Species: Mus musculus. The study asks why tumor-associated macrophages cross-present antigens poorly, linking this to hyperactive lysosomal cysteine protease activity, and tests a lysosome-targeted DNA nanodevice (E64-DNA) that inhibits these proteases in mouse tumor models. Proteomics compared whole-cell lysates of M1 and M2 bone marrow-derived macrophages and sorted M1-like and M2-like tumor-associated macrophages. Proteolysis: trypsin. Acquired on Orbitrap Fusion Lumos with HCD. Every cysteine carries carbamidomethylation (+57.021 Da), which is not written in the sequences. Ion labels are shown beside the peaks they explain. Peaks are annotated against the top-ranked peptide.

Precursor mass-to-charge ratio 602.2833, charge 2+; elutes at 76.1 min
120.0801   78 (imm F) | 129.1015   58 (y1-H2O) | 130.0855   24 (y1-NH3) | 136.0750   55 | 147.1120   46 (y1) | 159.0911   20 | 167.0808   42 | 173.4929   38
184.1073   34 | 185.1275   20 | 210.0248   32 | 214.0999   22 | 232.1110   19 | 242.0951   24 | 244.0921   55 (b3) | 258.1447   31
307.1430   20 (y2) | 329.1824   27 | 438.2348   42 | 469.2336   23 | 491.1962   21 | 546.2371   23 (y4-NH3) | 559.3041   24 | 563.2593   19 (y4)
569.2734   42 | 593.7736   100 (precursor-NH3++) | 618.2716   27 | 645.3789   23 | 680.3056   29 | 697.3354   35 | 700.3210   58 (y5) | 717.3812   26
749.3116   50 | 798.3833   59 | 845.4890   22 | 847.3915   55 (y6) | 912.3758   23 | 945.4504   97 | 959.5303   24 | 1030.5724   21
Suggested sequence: AGDIFHQQCK
Confidence in the match: 99%
Runners-up: none
Calculated monoisotopic mass: 1202.5502 Da
Intensity explained: 36%
Bonds covered: 6 of 9
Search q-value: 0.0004
From protein: Glucose-6-phosphate 1-dehydrogenase X (G6pdx, Q00612)
Location: 377-386
Protein's organism: Mus musculus
Neutral mass: 1202.552 Da
Peptide ends: one end was not made by the enzyme